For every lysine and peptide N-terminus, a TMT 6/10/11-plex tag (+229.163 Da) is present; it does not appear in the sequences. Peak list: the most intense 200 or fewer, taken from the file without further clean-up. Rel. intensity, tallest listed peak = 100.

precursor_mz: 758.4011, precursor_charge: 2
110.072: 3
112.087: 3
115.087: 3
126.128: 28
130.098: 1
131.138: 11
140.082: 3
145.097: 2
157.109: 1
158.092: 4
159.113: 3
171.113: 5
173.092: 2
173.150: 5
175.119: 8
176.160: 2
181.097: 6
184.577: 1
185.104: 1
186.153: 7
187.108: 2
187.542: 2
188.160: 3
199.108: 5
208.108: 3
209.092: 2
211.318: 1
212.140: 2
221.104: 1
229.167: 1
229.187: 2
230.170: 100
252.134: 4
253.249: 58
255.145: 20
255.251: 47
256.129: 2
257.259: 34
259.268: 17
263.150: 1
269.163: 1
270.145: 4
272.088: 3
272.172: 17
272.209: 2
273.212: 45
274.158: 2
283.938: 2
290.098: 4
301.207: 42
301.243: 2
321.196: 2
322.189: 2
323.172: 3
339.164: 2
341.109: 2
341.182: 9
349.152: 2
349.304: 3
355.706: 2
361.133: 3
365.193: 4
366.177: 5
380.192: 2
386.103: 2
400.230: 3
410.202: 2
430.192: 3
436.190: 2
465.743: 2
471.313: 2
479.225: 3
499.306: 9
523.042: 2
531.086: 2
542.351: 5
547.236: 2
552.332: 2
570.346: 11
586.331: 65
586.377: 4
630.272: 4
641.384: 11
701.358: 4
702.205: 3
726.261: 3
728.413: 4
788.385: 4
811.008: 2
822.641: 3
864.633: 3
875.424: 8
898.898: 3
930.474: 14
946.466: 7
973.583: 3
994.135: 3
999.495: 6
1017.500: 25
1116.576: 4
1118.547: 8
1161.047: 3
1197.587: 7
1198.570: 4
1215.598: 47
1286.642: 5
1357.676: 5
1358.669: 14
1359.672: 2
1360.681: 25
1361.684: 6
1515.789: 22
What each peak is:
y1	175.119
y2	272.172
y3	400.230
y5	586.331
y6	701.358
y7	788.385
y8	875.424
y9	946.466
y11	1118.547
y12	1215.598
b1	301.207
b3	499.306
b4	570.346
b5	641.384
b6	728.413
b8	930.474
b9	1017.500
b10	1116.576
y1-H2O	157.109
y1-NH3	158.092
y2-NH3	255.145
y12-H2O	1197.587
y12-NH3	1198.570
b4-H2O	552.332
b9-H2O	999.495
a1	273.212
a3	471.313
a4	542.351
precursor	1515.789
TA-CO internal	145.097
SV-CO internal	159.113
PT-CO internal	171.113
TA internal	173.092
PT-H2O internal	181.097
SV internal	187.108
PT internal	199.108
PTA-H2O internal	252.134
PTA internal	270.145
SSD-H2O internal	272.088
SSD internal	290.098
PTAA internal	341.182
ASSD internal	361.133
DSVQ internal	430.192
Imm-R-NH3	112.087
tag ion	230.170
tag reporter	126.128
tag reporter	131.138
Sequence: APTAASSDSVQPR (high, 99%)
PTMs: only the fixed ones | Calculated monoisotopic mass: 1514.7892 Da | Mass error: -1.0 ppm | Observed mass: 1514.788 Da | Residues the ladder does not order: none

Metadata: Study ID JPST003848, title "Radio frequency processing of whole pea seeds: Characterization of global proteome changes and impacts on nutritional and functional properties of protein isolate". Origin (species): Lathyrus oleraceus subsp. oleraceus. Sample conditions: material: seed protein isolate. Protease for the digest: trypsin. Spectrometer: Q Exactive.